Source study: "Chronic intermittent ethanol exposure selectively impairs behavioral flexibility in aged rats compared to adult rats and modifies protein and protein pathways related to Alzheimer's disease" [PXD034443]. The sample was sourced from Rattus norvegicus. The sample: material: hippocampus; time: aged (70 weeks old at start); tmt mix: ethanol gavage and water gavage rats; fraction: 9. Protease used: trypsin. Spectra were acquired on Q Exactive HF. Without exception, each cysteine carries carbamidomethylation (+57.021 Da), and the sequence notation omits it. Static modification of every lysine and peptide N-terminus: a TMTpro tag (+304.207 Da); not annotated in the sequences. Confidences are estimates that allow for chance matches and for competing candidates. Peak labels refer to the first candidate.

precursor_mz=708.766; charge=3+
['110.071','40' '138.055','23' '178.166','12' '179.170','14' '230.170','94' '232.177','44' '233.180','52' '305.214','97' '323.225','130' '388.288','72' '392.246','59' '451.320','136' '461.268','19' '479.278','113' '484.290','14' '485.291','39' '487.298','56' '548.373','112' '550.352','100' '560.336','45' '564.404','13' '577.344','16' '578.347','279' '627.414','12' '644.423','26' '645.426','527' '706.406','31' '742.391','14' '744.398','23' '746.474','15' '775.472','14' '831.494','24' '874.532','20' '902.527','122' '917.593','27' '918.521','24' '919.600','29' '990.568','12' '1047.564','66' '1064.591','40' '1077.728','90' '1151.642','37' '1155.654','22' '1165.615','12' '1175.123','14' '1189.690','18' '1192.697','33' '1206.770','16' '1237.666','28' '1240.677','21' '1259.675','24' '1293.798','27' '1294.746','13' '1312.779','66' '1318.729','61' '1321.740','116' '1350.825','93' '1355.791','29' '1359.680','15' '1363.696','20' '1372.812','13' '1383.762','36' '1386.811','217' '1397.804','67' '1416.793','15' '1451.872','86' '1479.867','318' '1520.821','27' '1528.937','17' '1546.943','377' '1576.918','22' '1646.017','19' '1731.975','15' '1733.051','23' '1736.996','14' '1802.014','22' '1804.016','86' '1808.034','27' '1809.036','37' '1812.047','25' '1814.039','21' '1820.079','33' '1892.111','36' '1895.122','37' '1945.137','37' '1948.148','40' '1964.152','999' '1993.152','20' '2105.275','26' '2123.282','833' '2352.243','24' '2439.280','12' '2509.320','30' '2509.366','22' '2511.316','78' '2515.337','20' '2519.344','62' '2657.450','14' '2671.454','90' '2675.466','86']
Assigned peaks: 451.32 = y1+ +K | 548.37 = y2+ +P | 645.43 = y3+ +P | 1077.73 = y4+ +K | 1206.77 = y5+ +E | 1293.80 = y6+ +S | 1350.83 = y7+ +G | 1546.94 = y9+ +PV | 1646.02 = y10+ +V | 1733.05 = y11+ +S | 392.25 = b1+ +S | 479.28 = b2+ +S | 578.35 = b3+ +V | 831.49 = b6+ +PVG | 918.52 = b7+ +S | 1047.56 = b8+ +E | 1479.87 = b9+ +K | 1576.92 = b10+ +P | 627.41 = y3-H2O+ | 1528.94 = y9-H2O+ | 461.27 = b2-H2O+ | 560.34 = b3-H2O+ | 550.35 = a3+ | 1451.87 = a9+ | 706.41 = int(GSEK) | 902.53 = int(PVGSEK) | 305.21 = intact tag
Possible peptides:
1. SSVPVGSEKPPK, firm, 99%
Elemental formula: C77[13C]21H165N17[15N]6O27 | Backbone bonds with an ion: 10 of 11 | Organism: Rattus norvegicus | Measured neutral mass: 2123.276 Da | Specificity: one end was not made by the enzyme | Residues whose order the peaks leave open: P4-V5